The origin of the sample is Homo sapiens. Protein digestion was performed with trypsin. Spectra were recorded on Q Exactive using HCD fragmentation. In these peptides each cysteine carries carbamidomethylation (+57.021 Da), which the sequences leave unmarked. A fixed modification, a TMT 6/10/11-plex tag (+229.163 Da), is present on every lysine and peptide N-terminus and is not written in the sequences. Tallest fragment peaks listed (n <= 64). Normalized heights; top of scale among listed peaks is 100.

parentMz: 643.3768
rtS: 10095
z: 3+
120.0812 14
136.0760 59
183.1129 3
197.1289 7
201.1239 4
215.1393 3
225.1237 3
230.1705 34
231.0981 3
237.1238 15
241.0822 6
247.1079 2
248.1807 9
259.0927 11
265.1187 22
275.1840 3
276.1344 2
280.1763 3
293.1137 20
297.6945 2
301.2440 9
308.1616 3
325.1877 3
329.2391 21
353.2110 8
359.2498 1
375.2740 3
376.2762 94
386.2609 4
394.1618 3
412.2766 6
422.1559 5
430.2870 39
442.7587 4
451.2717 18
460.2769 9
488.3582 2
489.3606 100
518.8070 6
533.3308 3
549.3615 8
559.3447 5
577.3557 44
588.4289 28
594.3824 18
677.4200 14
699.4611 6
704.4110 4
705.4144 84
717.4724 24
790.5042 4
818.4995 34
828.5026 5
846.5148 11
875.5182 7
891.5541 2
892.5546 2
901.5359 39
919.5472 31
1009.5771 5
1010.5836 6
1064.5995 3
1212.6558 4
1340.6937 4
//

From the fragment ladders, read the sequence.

Given a precursor m/z of 643.3768 and a charge of 3+, the neutral mass equals 1927.109 Da.

y ions: C-terminus first, starting mass water plus a proton (19.018):
y1 376.2762: +357.2584 = K(+229.16)
y2 489.3606: +113.0844 = L/I
y3 588.4289: +99.0683 = V
y4 717.4724: +129.0435 = E
y5 846.5148: +129.0424 = E
y6 1009.5771: +163.0623 = Y
Interval from the last y ion to the full peptide (MH+): 918.54 = an unread stretch

b series | from N-terminus | start H+ (1.007):
b1 329.2391: +328.2318 = V with the terminal +229.16
b2 430.2870: +101.0479 = T
b3 577.3557: +147.0687 = F
b4 705.4144: +128.0587 = Q
b5 818.4995: +113.0851 = L/I
b6 919.5472: +101.0477 = T
b? 1340.6937: +421.1465 = an unread stretch
What is left from the last b ion to MH+ less water: 569.41 = an unread stretch

It matches VTFQLTYEEVLK, which is 1927.107 Da by calculation. Note that the steps do not separate L from I.

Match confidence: 99%
Peak assignments:
376.2762 → y1
489.3606 → y2
588.4289 → y3
717.4724 → y4
846.5148 → y5
1009.5771 → y6
329.2391 → b1
430.2870 → b2
577.3557 → b3
705.4144 → b4
818.4995 → b5
919.5472 → b6
1340.6937 → b9
359.2498 → y1-NH3
699.4611 → y4-H2O
828.5026 → y5-H2O
412.2766 → b2-H2O
559.3447 → b3-H2O
901.5359 → b6-H2O
1064.5995 → b7-H2O
301.2440 → a1
549.3615 → a3
677.4200 → a4
790.5042 → a5
891.5541 → a6
197.1289 → int LT-H2O
215.1393 → int LT
231.0981 → int EE-CO
237.1238 → int TY-CO
241.0822 → int EE-H2O
247.1079 → int TY-H2O
259.0927 → int EE
265.1187 → int TY
276.1344 → int FQ
293.1137 → int YE
394.1618 → int TYE
422.1559 → int YEE
120.0812 → imm F
136.0760 → imm Y
230.1705 → intact tag
1010.5836 → y6 isotope